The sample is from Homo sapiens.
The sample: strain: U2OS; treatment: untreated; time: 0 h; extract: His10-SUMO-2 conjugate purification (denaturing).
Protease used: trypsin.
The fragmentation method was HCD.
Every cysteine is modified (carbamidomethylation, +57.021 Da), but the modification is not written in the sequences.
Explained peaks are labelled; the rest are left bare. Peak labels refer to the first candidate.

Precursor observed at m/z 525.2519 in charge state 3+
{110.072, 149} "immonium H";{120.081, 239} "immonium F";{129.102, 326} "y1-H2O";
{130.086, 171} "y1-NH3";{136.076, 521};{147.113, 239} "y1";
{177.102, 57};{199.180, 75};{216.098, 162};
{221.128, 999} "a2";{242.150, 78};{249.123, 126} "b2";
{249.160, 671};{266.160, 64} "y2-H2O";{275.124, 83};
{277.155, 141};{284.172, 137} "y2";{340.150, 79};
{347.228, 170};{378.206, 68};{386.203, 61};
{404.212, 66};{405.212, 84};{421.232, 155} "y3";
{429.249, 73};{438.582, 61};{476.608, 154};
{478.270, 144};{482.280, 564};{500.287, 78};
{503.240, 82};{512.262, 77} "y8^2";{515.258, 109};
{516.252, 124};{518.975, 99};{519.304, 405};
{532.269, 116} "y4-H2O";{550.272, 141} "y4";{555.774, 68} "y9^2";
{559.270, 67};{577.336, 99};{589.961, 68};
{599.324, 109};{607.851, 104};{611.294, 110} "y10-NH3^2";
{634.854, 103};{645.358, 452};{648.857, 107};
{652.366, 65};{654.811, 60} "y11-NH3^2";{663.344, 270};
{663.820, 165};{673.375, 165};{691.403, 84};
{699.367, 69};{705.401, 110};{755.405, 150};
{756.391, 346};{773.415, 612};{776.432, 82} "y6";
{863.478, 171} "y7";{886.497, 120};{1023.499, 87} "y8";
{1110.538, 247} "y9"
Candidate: TFSQSCSLLEHHK - secure, 99%
Elemental formula: C67H104N20O22S
Calculated monoisotopic mass: 1572.7355 Da
Bond coverage: 9 of 12
Measured neutral mass: 1572.734 Da